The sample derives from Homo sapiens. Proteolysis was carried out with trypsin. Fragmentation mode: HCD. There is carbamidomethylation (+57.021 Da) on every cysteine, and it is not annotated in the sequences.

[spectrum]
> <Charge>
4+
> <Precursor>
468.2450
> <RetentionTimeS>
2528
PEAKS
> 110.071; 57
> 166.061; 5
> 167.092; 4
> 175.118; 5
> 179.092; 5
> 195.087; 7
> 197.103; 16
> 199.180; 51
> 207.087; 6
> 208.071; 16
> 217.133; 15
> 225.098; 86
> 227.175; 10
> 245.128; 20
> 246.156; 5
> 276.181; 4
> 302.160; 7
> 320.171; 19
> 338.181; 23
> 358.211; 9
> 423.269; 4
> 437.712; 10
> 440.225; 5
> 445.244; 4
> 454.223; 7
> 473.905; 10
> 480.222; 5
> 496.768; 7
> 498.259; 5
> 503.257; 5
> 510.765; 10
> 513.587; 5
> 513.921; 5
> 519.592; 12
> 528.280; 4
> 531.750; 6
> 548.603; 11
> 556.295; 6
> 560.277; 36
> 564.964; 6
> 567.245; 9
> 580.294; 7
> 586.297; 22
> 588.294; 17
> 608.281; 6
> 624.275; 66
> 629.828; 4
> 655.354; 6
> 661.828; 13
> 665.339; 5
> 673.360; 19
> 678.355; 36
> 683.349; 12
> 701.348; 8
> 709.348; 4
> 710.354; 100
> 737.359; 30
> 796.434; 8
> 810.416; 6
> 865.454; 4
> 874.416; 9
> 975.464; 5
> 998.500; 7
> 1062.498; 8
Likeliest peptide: LLSHPFLSTHLGSSM[+15.9949]AR
Est. probability: 0.99
Modified residues: oxidation on M15 | Formula: C82H132N24O24S | Theoretical neutral mass: 1868.9567 Da | Precursor error: -3.1 ppm | Explained intensity: 84% | From protein: Protein phosphatase 1 regulatory inhibitor subunit 16B (PPP1R16B, Q96T49) | Residues: 492-508 | Organism: Homo sapiens | Measured neutral mass: 1868.951 Da
Assignments: 710.354 y13^2, 225.098 SH internal, 624.275 y6, 110.071 imm H, 199.180 a2, 678.355 y13-CH4SO^2, 560.277 y6-CH4SO, 737.359 y7, 338.181 LSH internal, 586.297 y16^3, 245.128 PF internal, 673.360 y7-CH4SO, 320.171 LSH-H2O internal, 588.294 y11^2, 197.103 SH-CO internal, 217.133 b4-H2O^2, 661.828 y12^2, 519.592 y14^3, 683.349 PFLSTH internal, 548.603 y15^3, 437.712 y8^2, 473.905 y13^3, 227.175 b2, 874.416 y8, 358.211 PFL internal, 1062.498 y10, 701.348 y13-H2O^2, 998.500 y10-CH4SO, 810.416 y8-CH4SO, 531.750 y10^2, 556.295 y11-CH4SO^2, 207.087 SH-H2O internal, 975.464 y9, 246.156 y2, 175.118 y1, 480.222 y4, 503.257 y5-CH4SO, 629.828 y12-CH4SO^2, 445.244 PFLS internal